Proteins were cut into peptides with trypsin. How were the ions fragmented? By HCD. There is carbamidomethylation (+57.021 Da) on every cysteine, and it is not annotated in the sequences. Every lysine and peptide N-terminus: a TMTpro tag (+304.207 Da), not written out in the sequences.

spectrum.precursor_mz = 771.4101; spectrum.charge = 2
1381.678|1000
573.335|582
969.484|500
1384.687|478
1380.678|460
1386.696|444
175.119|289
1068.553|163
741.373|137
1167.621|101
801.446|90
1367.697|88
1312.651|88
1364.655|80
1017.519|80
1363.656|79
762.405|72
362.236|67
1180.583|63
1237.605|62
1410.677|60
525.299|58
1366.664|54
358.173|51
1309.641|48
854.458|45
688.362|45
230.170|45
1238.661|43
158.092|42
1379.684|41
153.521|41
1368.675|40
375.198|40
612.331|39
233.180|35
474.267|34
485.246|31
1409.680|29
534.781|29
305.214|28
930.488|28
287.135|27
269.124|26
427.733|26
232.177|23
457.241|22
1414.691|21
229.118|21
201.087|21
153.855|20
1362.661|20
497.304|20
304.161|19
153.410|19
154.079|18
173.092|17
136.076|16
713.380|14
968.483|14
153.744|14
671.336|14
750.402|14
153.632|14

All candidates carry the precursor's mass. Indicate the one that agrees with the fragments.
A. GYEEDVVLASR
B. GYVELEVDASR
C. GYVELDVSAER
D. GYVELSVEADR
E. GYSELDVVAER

(E)
Matching b and y ions: 6 for A, 6 for B, 10 for C, 6 for D and 20 for E.

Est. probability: 0.99
Peak identities:
136.076 → immonium Y
158.092 → y_1-NH3
173.092 → internal AE-CO
175.119 → y_1
201.087 → internal AE
229.118 → internal LD
287.135 → y_2-NH3
304.161 → y_2
305.214 → cleaved tag
358.173 → y_3-NH3
362.236 → b_1
375.198 → y_3
457.241 → y_4-NH3
474.267 → y_4
497.304 → a_2
525.299 → b_2
573.335 → y_5
612.331 → b_3
671.336 → y_6-NH3
688.362 → y_6
713.380 → a_4
741.373 → b_4
762.405 → prec-H2O^2
801.446 → y_7
854.458 → b_5
930.488 → y_8
969.484 → b_6
1017.519 → y_9
1068.553 → b_7
1167.621 → b_8
1180.583 → y_10
1238.661 → b_9
1367.697 → b_10